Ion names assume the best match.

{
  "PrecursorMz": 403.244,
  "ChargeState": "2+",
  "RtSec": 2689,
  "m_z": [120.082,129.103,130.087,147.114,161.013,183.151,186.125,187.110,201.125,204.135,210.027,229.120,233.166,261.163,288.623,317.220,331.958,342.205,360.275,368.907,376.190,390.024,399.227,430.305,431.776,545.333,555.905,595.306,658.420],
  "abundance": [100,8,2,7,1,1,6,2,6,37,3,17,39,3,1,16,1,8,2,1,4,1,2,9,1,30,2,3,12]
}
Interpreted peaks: 120.082 imm. F, 233.166 a2+, 204.135 y2+, 545.333 y5+, 229.120 int(ID), 317.220 y3+, 658.420 y6+, 430.305 y4+, 342.205 int(IDL), 129.103 y1-H2O+, 147.114 y1+, 186.125 y2-H2O+, 201.125 int(ID-CO), 376.190 b3+, 261.163 b2+, 130.087 y1-NH3+, 187.110 y2-NH3+, 399.227 int(DLIG)
Top candidate: FIDLIGK 90%; or FLDLLGK 10%
Cleavages seen: 6 of 6
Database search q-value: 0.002
Source protein: Translation initiation factor eIF2B subunit beta (LOC113492244, A0A7E5VAX0)
Neutral mass: 804.473 Da

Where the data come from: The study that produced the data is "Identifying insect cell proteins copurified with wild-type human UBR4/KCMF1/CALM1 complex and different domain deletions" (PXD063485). Source species: Trichoplusia ni. Sample details: strain: High Five cells; material: purified recombinant human UBR4/KCMF1/CALM1 complex with copurified insect proteins; extract: HisTrap affinity and size-exclusion purification. Cleavage enzyme: trypsin. Note that the data were acquired on Orbitrap Exploris 480 with HCD fragmentation.